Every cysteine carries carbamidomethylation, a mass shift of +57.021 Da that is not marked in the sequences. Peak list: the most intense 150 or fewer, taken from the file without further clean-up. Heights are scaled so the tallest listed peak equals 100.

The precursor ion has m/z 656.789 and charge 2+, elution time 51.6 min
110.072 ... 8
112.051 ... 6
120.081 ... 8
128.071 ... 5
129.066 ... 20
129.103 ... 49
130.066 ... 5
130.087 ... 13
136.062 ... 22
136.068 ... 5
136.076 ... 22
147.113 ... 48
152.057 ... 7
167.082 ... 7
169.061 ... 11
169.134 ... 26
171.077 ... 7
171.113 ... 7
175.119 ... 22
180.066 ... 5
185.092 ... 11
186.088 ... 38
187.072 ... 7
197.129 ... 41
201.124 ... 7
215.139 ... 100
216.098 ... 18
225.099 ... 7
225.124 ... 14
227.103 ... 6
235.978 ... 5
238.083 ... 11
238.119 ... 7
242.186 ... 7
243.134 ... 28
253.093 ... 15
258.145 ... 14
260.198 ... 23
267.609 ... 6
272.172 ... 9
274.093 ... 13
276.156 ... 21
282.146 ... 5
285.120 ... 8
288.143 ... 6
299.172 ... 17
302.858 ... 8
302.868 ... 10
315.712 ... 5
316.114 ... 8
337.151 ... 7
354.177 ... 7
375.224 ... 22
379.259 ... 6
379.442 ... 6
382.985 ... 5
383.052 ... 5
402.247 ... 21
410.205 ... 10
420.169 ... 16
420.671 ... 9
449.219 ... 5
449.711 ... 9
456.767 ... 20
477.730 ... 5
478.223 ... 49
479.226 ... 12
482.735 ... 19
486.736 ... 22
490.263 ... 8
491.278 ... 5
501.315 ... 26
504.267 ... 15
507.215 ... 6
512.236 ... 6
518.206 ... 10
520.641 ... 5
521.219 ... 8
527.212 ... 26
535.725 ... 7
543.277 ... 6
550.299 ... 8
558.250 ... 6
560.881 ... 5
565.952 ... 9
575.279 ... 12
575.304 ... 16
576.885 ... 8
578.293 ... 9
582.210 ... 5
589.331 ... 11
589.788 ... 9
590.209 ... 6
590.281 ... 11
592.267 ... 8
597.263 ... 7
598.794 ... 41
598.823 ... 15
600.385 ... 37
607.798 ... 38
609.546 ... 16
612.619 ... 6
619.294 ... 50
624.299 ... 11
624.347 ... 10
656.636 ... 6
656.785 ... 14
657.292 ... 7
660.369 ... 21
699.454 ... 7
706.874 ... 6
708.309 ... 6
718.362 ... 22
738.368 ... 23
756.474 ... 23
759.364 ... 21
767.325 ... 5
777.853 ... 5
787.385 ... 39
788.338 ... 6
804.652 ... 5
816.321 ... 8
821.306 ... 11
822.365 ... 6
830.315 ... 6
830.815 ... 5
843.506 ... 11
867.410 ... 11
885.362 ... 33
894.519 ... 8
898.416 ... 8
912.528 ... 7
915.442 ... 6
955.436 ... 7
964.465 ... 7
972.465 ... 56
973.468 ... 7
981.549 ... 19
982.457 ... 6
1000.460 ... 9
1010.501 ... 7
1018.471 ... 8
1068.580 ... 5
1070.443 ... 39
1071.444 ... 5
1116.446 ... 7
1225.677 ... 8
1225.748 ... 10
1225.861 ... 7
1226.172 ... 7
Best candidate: EIGQS[+79.9663]VDEVEK
Match probability: 0.99
Monoisotopic mass: 1311.5595 Da
Share of listed intensity explained: 36%
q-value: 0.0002
Observed mass: 1311.563 Da
Residues the ladder does not order: none
Assigned peaks:
y1-18: 129.103
y1-17: 130.087
y1: 147.113
a2: 215.139
b2-18: 225.124
b2: 243.134
y2-18: 258.145
y2: 276.156
b3-18: 282.146
int(IGQ): 299.172
y3: 375.224
b4-18: 410.205
y9-98^2: 486.736
y4: 504.267
y8^2: 507.215
y9-17^2: 527.212
y9^2: 535.725
y10-98^2: 543.277
y10^2: 592.267
precursor-98^2: 607.798
y5: 619.294
precursor^2: 656.785
precursor^2 13C: 657.292
y6: 718.362
y7-98: 787.385
y7: 885.362
y8-98: 915.442
y9-98: 972.465
y9-98 13C: 973.468
y9: 1070.443
y9 13C: 1071.444

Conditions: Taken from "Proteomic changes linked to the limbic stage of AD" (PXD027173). The sample was prepared from Homo sapiens. Conditions of this sample: material: brain tissue, entorhinal cortex; clinical group: Alzheimer's disease (Braak stage III-IV); extract: Fe(III)-IMAC phosphopeptide enrichment. The digesting enzyme was trypsin. Run on Q Exactive HF, fragmented with HCD.